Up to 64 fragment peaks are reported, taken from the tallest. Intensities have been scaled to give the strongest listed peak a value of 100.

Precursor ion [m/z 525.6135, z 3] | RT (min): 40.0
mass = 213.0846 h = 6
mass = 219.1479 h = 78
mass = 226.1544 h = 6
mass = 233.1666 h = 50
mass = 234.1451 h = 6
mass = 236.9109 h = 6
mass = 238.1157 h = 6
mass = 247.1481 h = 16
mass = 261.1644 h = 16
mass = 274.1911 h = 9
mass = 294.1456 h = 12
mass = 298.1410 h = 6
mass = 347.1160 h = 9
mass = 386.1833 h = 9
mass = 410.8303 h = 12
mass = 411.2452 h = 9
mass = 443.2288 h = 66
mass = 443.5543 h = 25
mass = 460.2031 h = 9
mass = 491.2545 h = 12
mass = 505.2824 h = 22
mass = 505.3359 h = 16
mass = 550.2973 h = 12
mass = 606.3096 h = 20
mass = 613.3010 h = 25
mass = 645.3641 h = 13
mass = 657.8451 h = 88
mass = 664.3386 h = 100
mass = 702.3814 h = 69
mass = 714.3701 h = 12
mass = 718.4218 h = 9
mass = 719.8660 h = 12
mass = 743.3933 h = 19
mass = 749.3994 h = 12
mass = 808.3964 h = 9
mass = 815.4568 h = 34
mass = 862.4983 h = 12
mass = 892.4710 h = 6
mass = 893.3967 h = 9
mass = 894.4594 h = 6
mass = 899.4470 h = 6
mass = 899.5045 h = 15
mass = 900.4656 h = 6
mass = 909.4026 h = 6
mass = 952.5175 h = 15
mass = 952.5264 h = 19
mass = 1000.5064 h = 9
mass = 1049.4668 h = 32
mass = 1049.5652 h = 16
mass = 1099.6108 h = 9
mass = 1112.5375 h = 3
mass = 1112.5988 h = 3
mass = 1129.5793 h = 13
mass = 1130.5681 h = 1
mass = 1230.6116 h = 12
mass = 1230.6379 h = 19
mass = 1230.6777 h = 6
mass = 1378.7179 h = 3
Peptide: FINTFHIGPHHVR (99%)
Calculated monoisotopic mass: 1573.8266 Da; Error: -5.0 ppm; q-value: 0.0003
Annotation: 233.1666 a2 | 261.1644 b2 | 274.1911 y2 | 386.1833 int(TFH) | 411.2452 y3 | 550.2973 y9(2+) | 645.3641 y5 | 657.8451 y11(2+) | 702.3814 y6 | 815.4568 y7 | 952.5264 y8 | 1099.6108 y9

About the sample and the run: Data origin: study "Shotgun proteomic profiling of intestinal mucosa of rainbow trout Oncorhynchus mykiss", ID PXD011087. Species: Oncorhynchus mykiss. Recorded for this sample: material: posterior intestinal mucosa; treatment: mock exposure (sterile tryptic soya broth); time: 3 days post exposure; extract: FASP tryptic digest. Enzymatic digestion was performed using trypsin. Mass spectrometer used: TripleTOF 5600.